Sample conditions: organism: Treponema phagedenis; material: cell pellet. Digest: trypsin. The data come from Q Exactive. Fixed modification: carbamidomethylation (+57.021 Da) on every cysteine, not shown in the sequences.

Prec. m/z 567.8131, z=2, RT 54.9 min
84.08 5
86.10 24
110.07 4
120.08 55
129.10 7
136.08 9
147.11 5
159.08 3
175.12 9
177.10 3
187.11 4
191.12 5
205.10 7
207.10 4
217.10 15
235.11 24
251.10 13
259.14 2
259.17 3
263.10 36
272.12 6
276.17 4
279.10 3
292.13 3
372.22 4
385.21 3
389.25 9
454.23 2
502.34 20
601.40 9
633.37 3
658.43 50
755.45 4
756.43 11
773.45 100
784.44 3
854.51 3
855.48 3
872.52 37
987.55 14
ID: FDVN[+0.9840]GVILTR, very high
Error: +3.1 ppm
Matched intensity: 81%
Source protein: Tetratricopeptide repeat protein (FUT82_11740, A0A0B7H223)
Protein positions: 178-187
Neutral mass: 1133.612 Da
Stretches of unproven order: none
Annotated peaks: 86.10 [imm L/I] | 120.08 [imm F] | 175.12 [y1] | 235.11 [a2] | 259.14 [y2-NH3] | 263.10 [b2] | 272.12 [internal-VN[+0.9840]G] | 276.17 [y2] | 372.22 [y3-NH3] | 385.21 [internal-N[+0.9840]GVI] | 389.25 [y3] | 502.34 [y4] | 601.40 [y5] | 658.43 [y6] | 755.45 [y7-H2O] | 756.43 [y7-NH3] | 773.45 [y7] | 854.51 [y8-H2O] | 872.52 [y8] | 987.55 [y9]